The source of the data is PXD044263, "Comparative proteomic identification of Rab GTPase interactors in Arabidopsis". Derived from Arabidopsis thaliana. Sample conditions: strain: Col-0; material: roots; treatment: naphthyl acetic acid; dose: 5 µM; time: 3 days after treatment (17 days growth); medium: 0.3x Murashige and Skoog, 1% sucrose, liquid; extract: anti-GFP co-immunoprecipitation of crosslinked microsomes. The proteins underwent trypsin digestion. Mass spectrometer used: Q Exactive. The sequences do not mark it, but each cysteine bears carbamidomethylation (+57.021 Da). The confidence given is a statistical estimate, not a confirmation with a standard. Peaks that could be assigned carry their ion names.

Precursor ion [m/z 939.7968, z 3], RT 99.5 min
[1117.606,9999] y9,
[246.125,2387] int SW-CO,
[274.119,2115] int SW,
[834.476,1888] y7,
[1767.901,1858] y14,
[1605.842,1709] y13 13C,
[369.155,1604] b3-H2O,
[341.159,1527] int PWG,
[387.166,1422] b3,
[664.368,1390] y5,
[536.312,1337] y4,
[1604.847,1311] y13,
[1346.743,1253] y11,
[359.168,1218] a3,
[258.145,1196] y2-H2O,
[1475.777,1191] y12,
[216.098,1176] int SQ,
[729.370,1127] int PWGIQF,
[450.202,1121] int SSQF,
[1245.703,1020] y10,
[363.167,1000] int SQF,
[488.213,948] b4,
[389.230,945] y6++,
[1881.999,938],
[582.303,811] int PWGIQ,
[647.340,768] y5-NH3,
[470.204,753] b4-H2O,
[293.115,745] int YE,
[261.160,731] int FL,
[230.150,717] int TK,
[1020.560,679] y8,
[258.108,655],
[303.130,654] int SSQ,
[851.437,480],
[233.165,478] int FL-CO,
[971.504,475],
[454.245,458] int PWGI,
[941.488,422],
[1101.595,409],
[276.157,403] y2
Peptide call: (ac)-ASWTSSQFLYEETKPWGIQFLEK, secure, 99%
Mods: acetylation on the N-terminus; Formula: C133H189N29O39; Calculated monoisotopic mass: 2816.3697 Da; Precursor error: -0.4 ppm; Explained intensity: 93%; Backbone bonds with an ion: 14 of 22; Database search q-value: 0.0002